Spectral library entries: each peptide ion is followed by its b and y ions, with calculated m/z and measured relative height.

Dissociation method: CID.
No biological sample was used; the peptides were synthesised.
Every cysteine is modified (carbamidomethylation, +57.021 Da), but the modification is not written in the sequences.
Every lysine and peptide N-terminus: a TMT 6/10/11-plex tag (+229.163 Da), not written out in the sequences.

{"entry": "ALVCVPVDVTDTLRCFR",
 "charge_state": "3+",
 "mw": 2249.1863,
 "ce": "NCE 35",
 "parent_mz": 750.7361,
 "data": [[301.207, 10, "b1"], [322.187, 2, "y2"], [376.205, 5, "y5(2+)"], [414.291, 16, "b2"], [426.729, 62, "y6(2+)"], [482.218, 7, "y3"], [484.243, 4, "y7(2+)"], [513.360, 21, "b3"], [534.766, 3, "y8(2+)"], [584.301, 100, "y9(2+)"], [638.319, 2, "y4"], [641.814, 2, "y10(2+)"], [673.390, 35, "b4"], [691.348, 2, "y11(2+)"], [739.875, 6, "y12(2+)"], [772.459, 41, "b5"], [789.409, 9, "y13(2+)"], [852.451, 11, "y6"], [869.512, 23, "b6"], [884.995, 7, "b14(2+)"], [918.958, 22, "y15(2+)"], [965.010, 7, "b15(2+)"], [967.478, 3, "y7"], [968.580, 5, "b7"], [975.500, 27, "y16(2+)"], [1038.545, 10, "b16(2+)"], [1068.526, 1, "y8"], [1083.607, 31, "b8"], [1167.594, 4, "y9"], [1182.675, 1, "b9"], [1398.750, 10, "b11"], [1478.742, 1, "y12"]]}

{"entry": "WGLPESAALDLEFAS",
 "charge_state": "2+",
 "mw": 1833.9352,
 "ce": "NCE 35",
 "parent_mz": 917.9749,
 "data": [[324.155, 1, "y3"], [416.250, 2, "b1"], [453.198, 2, "y4"], [473.271, 2, "b2"], [566.282, 1, "y5"], [586.355, 20, "b3"], [681.309, 5, "y6"], [794.393, 11, "y7"], [812.450, 10, "b5"], [865.430, 100, "y8"], [899.482, 26, "b6"], [936.467, 2, "y9"], [970.520, 5, "b7"], [1023.499, 2, "y10"], [1041.557, 8, "b8"], [1154.641, 15, "b9"], [1249.595, 9, "y12"], [1269.668, 6, "b10"], [1382.752, 7, "b11"], [1419.700, 1, "y14"], [1511.794, 9, "b12"]]}

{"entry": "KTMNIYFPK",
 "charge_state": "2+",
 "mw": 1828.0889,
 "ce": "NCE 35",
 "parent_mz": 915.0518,
 "data": [[376.276, 16, "y1"], [467.283, 3, "b4(2+)"], [473.328, 100, "y2"], [523.825, 9, "b5(2+)"], [587.428, 17, "b1"], [605.357, 19, "b6(2+)"], [620.397, 21, "y3"], [621.841, 5, "y8(2+)"], [678.891, 20, "b7(2+)"], [688.476, 6, "b2"], [727.418, 3, "b8(2+)"], [783.460, 19, "y4"], [819.516, 9, "b3"], [896.544, 20, "y5"], [933.559, 13, "b4"], [1010.587, 7, "y6"], [1046.643, 24, "b5"], [1141.628, 6, "y7"], [1209.707, 42, "b6"], [1242.675, 15, "y8"], [1356.775, 94, "b7"], [1453.828, 2, "b8"]]}

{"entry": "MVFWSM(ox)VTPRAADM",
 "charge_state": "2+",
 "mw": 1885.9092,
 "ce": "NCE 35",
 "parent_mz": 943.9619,
 "data": [[361.211, 11, "b1"], [460.279, 15, "b2"], [563.261, 2, "y5"], [607.348, 17, "b3"], [640.792, 6, "y11(2+)"], [660.313, 18, "y6"], [714.326, 4, "y12(2+)"], [740.886, 5, "b10(2+)"], [761.361, 15, "y7"], [763.860, 3, "y13(2+)"], [776.404, 9, "b11(2+)"], [793.427, 14, "b4"], [811.923, 13, "b12(2+)"], [860.429, 26, "y8"], [869.436, 86, "b13(2+)"], [880.459, 100, "b5"], [1007.465, 2, "y9"], [1027.494, 5, "b6"], [1094.497, 8, "y10"], [1126.563, 9, "b7"], [1227.610, 11, "b8"], [1280.576, 7, "y11"], [1427.645, 12, "y12"], [1526.713, 6, "y13"], [1551.801, 1, "b11"]]}

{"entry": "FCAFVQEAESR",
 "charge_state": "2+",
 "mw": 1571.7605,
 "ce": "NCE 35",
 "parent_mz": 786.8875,
 "data": [[262.151, 20, "y2"], [360.170, 4, "y6(2+)"], [377.239, 36, "b1"], [462.231, 18, "y4"], [483.238, 4, "y8(2+)"], [537.269, 18, "b2"], [591.273, 9, "y5"], [598.772, 4, "y10(2+)"], [608.306, 12, "b3"], [719.332, 14, "y6"], [755.375, 100, "b4"], [818.400, 11, "y7"], [854.443, 34, "b5"], [965.469, 25, "y8"], [982.502, 16, "b6"], [1036.506, 14, "y9"], [1111.544, 32, "b7"], [1182.582, 17, "b8"], [1196.536, 34, "y10"], [1311.624, 33, "b9"], [1398.656, 11, "b10"]]}